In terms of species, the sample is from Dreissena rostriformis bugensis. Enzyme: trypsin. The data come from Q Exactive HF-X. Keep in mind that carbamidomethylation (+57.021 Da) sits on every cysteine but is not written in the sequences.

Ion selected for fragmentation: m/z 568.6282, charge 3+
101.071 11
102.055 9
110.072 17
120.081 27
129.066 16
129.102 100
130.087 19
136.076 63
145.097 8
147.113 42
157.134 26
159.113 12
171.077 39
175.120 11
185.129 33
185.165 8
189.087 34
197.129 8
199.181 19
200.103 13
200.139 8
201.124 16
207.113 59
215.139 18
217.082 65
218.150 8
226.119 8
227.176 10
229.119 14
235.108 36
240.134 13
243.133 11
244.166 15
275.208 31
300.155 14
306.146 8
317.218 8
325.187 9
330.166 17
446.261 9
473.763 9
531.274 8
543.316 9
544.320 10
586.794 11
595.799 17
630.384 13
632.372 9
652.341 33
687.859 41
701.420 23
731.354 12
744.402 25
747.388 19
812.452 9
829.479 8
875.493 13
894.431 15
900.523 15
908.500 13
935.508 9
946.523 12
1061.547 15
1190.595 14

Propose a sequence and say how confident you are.
TDLALEDAKDEVEKK
Chance of being right: 99%

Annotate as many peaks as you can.
147.113 = y1, 275.208 = y2, 747.388 = y6, 946.523 = y8, 473.763 = y8++, 1061.547 = y9, 531.274 = y9++, 1190.595 = y10, 595.799 = y10++, 652.341 = y11++, 687.859 = y12++, 744.402 = y13++, 217.082 = b2, 330.166 = b3, 129.102 = y1-H2O, 130.087 = y1-NH3, 586.794 = y10-H2O++, 189.087 = a2, 300.155 = int. DLA, 102.055 = imm(E)